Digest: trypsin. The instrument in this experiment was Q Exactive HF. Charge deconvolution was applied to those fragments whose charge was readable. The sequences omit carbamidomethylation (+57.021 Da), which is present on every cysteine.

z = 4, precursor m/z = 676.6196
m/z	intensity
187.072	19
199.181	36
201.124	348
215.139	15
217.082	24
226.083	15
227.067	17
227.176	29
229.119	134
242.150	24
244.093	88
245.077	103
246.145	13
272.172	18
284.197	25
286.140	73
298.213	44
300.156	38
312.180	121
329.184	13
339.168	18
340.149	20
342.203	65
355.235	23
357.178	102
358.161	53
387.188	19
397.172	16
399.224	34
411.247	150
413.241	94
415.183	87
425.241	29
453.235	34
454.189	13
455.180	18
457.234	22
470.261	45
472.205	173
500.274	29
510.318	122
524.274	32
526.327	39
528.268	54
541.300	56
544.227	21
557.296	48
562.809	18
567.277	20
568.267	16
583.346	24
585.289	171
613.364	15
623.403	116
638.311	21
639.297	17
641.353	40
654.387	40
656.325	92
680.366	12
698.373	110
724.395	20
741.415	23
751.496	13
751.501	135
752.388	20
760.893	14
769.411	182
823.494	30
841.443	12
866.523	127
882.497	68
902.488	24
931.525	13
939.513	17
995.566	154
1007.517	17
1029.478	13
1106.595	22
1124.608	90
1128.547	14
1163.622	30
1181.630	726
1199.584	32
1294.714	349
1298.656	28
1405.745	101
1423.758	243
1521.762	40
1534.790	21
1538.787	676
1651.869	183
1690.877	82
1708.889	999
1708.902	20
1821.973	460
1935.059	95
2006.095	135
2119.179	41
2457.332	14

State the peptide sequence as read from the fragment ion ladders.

Precursor neutral mass is 2702.449 Da (m/z 676.6196, charge state 4+).

Take water plus a proton (19.018) as the start and read the y series from the C-terminus:
y2 312.180: +293.162 = tentatively H + R, order unknown
y3 411.247: +99.067 = V
y4 510.318: +99.071 = V
y5 623.403: +113.085 = L/I
y6 751.496: +128.093 = K
y7 866.523: +115.027 = D
y9 1124.608: +258.085 = a mass that would fit E + E
y10 1181.630: +57.022 = G
y11 1294.714: +113.084 = L/I
y12 1423.758: +129.044 = E
y13 1538.787: +115.029 = D
y14 1651.869: +113.082 = L/I
y15 1708.889: +57.020 = G
y16 1821.973: +113.084 = L/I
y17 1935.059: +113.086 = L/I
y18 2006.095: +71.036 = A
y19 2119.179: +113.084 = L/I
Delta mass, final y ion to intact peptide (MH+): 584.28 = a gap (residues unknown)

b series | from N-terminus | start H+ (1.007):
b2 229.119: +228.112 = tentatively D + L/I, or E + V, or M + P, order unknown
b3 357.178: +128.059 = Q
b4 472.205: +115.027 = D
b5 585.289: +113.084 = L/I
b6 698.373: +113.084 = L/I
b7 769.411: +71.038 = A
b8 882.497: +113.086 = L/I
b ion 1708.902: +826.405 = a gap (residues unknown)

The complement of y 1124.608 lies 129.05 from b 1708.902: E
The complement of y 866.523 lies 129.04 from b 1708.902: E

Partial sequence: [228.112]QDLLALLGLDELGEEDKLVV[293.162]. Mass does not tell L from I, so L stands for either.

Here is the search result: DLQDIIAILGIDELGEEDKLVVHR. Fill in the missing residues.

Gap 228.112 -> DL (228.111)
Gap 293.162 -> HR (293.160)
Peptide mass: 2702.449 Da (calculated).

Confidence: 99%
Peaks accounted for:
ion	m/z
y2	312.180
y3	411.247
y4	510.318
y5	623.403
y6	751.496
y7	866.523
y9	1124.608
y9²⁺	562.809
y10	1181.630
y11	1294.714
y12	1423.758
y13	1538.787
y14	1651.869
y15	1708.889
y16	1821.973
y17	1935.059
y18	2006.095
y19	2119.179
b2	229.119
b3	357.178
b4	472.205
b5	585.289
b6	698.373
b7	769.411
b8	882.497
b16	1708.902
y9-H2O	1106.595
y10-H2O	1163.622
y12-H2O	1405.745
y13-NH3	1521.762
y13-H2O²⁺	760.893
y16-H2O²⁺	902.488
y22-H2O	2457.332
b3-H2O	339.168
b3-NH3	340.149
b4-NH3	455.180
b5-H2O	567.277
b5-NH3	568.267
b6-H2O	680.366
b7-NH3	752.388
a2	201.124
a3	329.184
a5	557.296
a7	741.415
GE internal	187.072
II-CO internal	199.181
DE-CO internal	217.082
DE-H2O internal	227.067
II internal	227.176
LQ internal	242.150
QD internal	244.093
DE internal	245.077
ILG internal	284.197
GID internal	286.140
IIA internal	298.213
ELG internal	300.156
DII internal	342.203
AILG internal	355.235
IDE internal	358.161
LGID internal	399.224
DIIA internal	413.241
GIDE internal	415.183
LQDI internal	470.261